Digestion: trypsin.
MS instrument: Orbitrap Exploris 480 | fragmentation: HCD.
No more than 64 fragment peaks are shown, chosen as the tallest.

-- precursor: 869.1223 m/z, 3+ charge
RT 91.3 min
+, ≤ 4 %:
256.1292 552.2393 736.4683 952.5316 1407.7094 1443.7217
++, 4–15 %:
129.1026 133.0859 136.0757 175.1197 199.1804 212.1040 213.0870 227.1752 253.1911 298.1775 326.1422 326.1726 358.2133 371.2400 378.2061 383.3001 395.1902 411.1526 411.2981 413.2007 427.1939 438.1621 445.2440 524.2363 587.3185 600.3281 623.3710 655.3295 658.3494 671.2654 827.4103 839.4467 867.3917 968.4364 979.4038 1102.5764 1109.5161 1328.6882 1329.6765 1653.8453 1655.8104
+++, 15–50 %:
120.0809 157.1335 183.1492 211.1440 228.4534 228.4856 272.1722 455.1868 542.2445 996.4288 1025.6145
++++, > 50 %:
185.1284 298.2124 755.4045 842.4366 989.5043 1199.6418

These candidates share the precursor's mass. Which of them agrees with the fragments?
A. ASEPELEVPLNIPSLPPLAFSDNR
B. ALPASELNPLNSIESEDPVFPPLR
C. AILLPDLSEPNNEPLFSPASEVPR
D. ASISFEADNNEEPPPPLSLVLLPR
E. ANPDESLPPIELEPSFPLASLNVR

C: AILLPDLSEPNNEPLFSPASEVPR. b and y ions that find a matching peak: 1 for A, 2 for B, 21 for C, 2 for D and 1 for E.

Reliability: 99%
Fragment assignments:
120.0809 immonium F
157.1335 a2
175.1197 y1
183.1492 int LP-CO
185.1284 b2
199.1804 int IL-CO
211.1440 int LP
212.1040 int PN
213.0870 int PD
227.1752 int IL
256.1292 int SPA
272.1722 y2
298.2124 b3
326.1726 int LPD
358.2133 int PLF
371.2400 y3
378.2061 y7 2+
383.3001 a4
411.2981 b4
413.2007 y8-NH3 2+
445.2440 int PLFS
455.1868 int EPNN
542.2445 int PDLSE
552.2393 int PNNEP
587.3185 y5
600.3281 y11 2+
623.3710 b6
658.3494 y6
736.4683 b7
755.4045 y7
827.4103 y15 2+
842.4366 y8
952.5316 b9
989.5043 y9
1102.5764 y10
1199.6418 y11
1328.6882 y12
1653.8453 y15